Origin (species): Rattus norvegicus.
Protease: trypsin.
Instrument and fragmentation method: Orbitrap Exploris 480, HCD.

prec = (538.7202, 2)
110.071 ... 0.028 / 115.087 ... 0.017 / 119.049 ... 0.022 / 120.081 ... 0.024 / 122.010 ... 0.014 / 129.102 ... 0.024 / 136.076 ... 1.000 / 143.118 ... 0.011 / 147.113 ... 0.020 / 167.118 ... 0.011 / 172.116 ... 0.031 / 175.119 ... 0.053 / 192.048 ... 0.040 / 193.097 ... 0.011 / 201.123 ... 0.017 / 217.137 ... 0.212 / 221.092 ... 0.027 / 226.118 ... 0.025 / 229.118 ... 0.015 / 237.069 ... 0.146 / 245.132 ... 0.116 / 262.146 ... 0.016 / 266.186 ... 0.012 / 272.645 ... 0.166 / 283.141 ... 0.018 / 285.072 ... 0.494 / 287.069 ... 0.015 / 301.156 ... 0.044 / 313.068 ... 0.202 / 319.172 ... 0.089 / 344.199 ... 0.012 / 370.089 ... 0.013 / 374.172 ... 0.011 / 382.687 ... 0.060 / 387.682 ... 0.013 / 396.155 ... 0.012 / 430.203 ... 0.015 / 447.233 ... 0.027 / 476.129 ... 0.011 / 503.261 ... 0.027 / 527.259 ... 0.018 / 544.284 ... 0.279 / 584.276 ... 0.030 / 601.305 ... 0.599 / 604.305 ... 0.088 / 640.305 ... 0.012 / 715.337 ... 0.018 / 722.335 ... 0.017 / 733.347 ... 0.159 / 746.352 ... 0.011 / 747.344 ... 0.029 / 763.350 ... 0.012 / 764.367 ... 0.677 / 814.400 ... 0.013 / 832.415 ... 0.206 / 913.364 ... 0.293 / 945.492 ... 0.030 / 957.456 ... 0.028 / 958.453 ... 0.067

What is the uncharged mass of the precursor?
Multiplying (m/z − 1.00728) by 2 gives a neutral mass of 1075.426 Da.

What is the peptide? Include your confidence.
YC(mmts)YGPQGSR (prob. 99%)

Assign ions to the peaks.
{"136.076": "immonium Y", "764.367": "y7+", "601.305": "y6+", "285.072": "a2+", "913.364": "y8+", "544.284": "y5+", "313.068": "b2+", "272.645": "y5++", "319.172": "y3+", "382.687": "y7++", "175.119": "y1+", "301.156": "y6++", "584.276": "y6-NH3+", "747.344": "y7-NH3+", "221.092": "int(YG)", "447.233": "y4+", "226.118": "int(PQ)", "283.141": "int(GPQ)", "527.259": "y5-NH3+", "430.203": "y4-NH3+", "370.089": "int(C(mmts)YG)", "746.352": "y7-H2O+", "193.097": "int(YG-CO)", "476.129": "b3+", "374.172": "y7-NH3++"}